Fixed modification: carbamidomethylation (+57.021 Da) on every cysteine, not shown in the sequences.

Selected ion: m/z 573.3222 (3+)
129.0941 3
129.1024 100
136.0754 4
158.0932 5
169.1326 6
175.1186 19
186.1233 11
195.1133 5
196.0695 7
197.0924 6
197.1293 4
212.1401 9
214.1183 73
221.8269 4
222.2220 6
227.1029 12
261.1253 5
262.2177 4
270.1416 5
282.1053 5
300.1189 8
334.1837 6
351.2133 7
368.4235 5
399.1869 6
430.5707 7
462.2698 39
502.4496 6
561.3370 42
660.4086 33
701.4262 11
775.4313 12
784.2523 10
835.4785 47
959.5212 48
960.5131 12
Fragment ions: y1 175.1186 | y4 462.2698 | y5 561.3370 | y6 660.4086 | y7 775.4313 | y9 959.5212 | y1-NH3 158.0932 | int(PSD) 300.1189 | int(PSDV) 399.1869
Likeliest peptide: KELM(ox)KLPSDVVTSVR
Match confidence: fairly confident, 90%
Competing matches: none close
Calculated monoisotopic mass: 1716.9444 Da | Error: +0.2 ppm | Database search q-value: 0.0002 | Protein's organism: Mus musculus | Neutral mass: 1716.945 Da | Order not shown by the fragments: K1-L6, P7-S8, T12-V14

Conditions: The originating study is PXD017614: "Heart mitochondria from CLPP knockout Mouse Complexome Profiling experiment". The specimen is from Mus musculus. Experimental condition: material: heart mitochondria; extract: digitonin, BN-PAGE gel slices. Digestion was done with trypsin. The instrument was Q Exactive. Multiply charged fragments may be listed at their singly charged m/z, since the data were charge-deconvoluted.